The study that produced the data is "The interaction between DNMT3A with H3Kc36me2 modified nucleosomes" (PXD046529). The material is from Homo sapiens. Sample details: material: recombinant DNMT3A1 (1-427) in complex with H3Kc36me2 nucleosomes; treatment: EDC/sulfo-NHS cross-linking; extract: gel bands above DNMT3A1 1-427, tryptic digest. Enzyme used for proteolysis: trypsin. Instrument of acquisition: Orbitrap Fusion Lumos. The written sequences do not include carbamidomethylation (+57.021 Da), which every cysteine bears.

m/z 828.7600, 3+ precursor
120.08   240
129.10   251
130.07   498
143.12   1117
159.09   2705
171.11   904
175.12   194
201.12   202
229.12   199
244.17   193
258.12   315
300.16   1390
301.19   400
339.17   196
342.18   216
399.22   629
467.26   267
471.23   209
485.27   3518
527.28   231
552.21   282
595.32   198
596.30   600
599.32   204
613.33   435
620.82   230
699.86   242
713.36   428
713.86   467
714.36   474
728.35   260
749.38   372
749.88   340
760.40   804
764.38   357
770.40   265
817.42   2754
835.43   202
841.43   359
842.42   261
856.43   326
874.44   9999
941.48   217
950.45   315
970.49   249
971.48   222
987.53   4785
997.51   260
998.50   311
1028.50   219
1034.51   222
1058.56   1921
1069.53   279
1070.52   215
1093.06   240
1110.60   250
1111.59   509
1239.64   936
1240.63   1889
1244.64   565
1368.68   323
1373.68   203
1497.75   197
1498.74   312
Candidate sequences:
  AVEVQN[+0.9840]KPMIEWALGGFQPSGPK - fairly high
Modified residues: deamidation on N6 | Calculated mass: 2483.2519 Da | Matched intensity: 86% | Cleavages seen: 17 of 22 | Organism: Homo sapiens
Peak identities:
Imm-F	120.08
y1-H2O+	129.10
a2+	143.12
Imm-W	159.09
b2+	171.11
VE-CO internal	201.12
VE internal	229.12
y2+	244.17
WA internal	258.12
b3+	300.16
y3+	301.19
PSGP internal	339.17
PMI internal	342.18
b4+	399.22
y5-H2O+	467.26
PMIE internal	471.23
y5+	485.27
b5+	527.28
y6-H2O+	595.32
y6-NH3+	596.30
y6+	613.33
b11++	620.82
b12++	713.86
b12++ M+1	714.36
PMIEWA internal	728.35
b13++	749.38
y7+	760.40
b7+	770.40
y8+	817.42
y9-H2O+	856.43
y9+	874.44
y10-NH3+	970.49
y10+	987.53
b9+	998.50
y19-H2O++	1034.51
y11+	1058.56
y20++	1093.06
b10+	1111.59
b11+	1240.63
y12+	1244.64
y13+	1373.68
b13+	1497.75
b13+ M+1	1498.74